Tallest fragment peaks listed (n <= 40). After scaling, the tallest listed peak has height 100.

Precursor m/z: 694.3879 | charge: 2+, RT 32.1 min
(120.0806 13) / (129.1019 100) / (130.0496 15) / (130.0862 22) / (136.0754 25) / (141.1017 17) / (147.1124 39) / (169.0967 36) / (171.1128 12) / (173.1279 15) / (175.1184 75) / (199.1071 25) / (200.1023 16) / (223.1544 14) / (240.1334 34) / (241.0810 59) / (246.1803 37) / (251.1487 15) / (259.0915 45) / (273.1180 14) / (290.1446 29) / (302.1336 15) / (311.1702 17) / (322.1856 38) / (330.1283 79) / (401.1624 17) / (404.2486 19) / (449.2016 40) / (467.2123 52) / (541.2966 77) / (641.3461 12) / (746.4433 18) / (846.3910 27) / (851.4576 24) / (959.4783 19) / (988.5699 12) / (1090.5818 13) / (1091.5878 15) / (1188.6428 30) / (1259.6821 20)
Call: KAAEEITLQTGVK
Probability correct: 99%
PTMs: none
Theoretical neutral mass: 1386.7718 Da
Share of listed intensity explained: 25%
Cleavages seen: 7 of 12
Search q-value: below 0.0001
From protein: Methionine synthase (Mtr, A6H5Y3)
Protein positions: 114-126
Organism: Mus musculus
Measured neutral mass: 1386.761 Da
Ion assignments: 147.1124 -> y1; 246.1803 -> y2; 404.2486 -> y4; 746.4433 -> y7; 988.5699 -> y9; 1188.6428 -> y11; 1259.6821 -> y12; 129.1019 -> y1-H2O; 130.0862 -> y1-NH3

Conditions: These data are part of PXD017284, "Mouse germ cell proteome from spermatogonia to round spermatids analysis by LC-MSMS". Species: Mus musculus. Sample details: material: male germ cells; fraction: fraction 1. Peptides were produced with trypsin as the protease. Tandem mass spectra were obtained on Q Exactive HF by means of HCD fragmentation.